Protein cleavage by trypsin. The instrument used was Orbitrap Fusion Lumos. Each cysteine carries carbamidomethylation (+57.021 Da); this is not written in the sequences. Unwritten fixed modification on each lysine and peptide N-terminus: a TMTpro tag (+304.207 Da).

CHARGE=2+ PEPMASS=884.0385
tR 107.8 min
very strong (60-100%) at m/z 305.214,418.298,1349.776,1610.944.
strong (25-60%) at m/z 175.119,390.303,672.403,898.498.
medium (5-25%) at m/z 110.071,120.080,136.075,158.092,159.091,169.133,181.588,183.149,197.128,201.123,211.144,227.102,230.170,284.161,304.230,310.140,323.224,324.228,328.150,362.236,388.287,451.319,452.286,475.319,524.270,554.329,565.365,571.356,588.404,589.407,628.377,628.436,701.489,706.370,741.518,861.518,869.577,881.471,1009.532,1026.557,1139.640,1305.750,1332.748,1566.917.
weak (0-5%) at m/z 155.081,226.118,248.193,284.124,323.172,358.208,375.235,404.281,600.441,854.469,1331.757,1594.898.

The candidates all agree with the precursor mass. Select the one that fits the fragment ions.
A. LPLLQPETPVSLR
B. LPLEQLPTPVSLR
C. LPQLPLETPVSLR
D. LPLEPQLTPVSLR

A

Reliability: very strong, 99%
Peak identities:
* 158.092 = y1-NH3
* 169.133 = int PV-CO
* 175.119 = y1
* 183.149 = int PL-CO
* 197.128 = int PV
* 201.123 = int SL
* 211.144 = int PL
* 226.118 = int QP
* 227.102 = int PE
* 284.161 = int PVS
* 305.214 = intact tag
* 310.140 = int PET-H2O
* 324.228 = int PLL
* 328.150 = int PET
* 358.208 = y3-NH3
* 375.235 = y3
* 390.303 = a1
* 418.298 = b1
* 452.286 = int PLLQ
* 524.270 = int PETPV
* 554.329 = y5-NH3
* 571.356 = y5
* 600.441 = a3
* 628.436 = b3
* 672.403 = y6
* 741.518 = b4
* 869.577 = b5
* 881.471 = y8-NH3
* 898.498 = y8
* 1009.532 = y9-NH3
* 1026.557 = y9
* 1139.640 = y10
* 1331.757 = y12-H2O
* 1332.748 = y12-NH3
* 1349.776 = y12